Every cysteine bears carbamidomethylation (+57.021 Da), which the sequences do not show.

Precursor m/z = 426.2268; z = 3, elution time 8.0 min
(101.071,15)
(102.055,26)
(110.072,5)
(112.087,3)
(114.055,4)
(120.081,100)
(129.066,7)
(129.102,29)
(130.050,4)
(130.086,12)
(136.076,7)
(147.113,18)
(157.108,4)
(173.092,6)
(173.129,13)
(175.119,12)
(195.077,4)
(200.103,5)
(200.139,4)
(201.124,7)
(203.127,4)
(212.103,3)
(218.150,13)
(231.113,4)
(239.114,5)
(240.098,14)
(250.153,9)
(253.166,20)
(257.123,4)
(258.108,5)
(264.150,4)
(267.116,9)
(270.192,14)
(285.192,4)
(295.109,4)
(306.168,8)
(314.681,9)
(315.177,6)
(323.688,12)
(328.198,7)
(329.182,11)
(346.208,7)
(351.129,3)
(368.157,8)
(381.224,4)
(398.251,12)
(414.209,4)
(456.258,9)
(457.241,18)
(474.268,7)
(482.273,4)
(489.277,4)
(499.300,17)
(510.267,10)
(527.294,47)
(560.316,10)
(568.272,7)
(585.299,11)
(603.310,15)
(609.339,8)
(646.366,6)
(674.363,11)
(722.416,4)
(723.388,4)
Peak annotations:
101.07: immonium Q
102.06: immonium E
112.09: immonium R-17
120.08: immonium F
129.10: y1-18
130.09: y1-17
147.11: y1
200.10: int QA
200.14: y2-18
201.12: y2-17
218.15: y2
240.10: int QE-18
253.17: b2-17
257.12: int QQ
258.11: int QE
264.15: b4(2+)
270.19: b2
328.20: y3-18
329.18: y3-17
346.21: y3
381.22: b3-17
398.25: b3
414.21: int RQE
456.26: y4-18
457.24: y4-17
474.27: y4
499.30: a4
510.27: b4-17
527.29: b4
585.30: y5-18
603.31: y5
646.37: a5
674.36: b5
Proposed peptide: LRQEFEQQAK, probability 99%
Molecular formula: C55H89N17O18; Protein match: Dynein regulatory complex subunit 4 (DRC4, Q7XJ96); Protein's organism: Chlamydomonas reinhardtii; Measured neutral mass: 1275.659 Da; Stretches of unproven order: L1-R2

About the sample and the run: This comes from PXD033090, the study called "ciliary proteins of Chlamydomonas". Sample species: Chlamydomonas reinhardtii. Recorded for this sample: strain: 21gr (CC-1690, mt+); genotype: wild type; material: cilia. Digestion was done with trypsin. The measurements used Q Exactive HF as the mass spectrometer and HCD for fragmentation.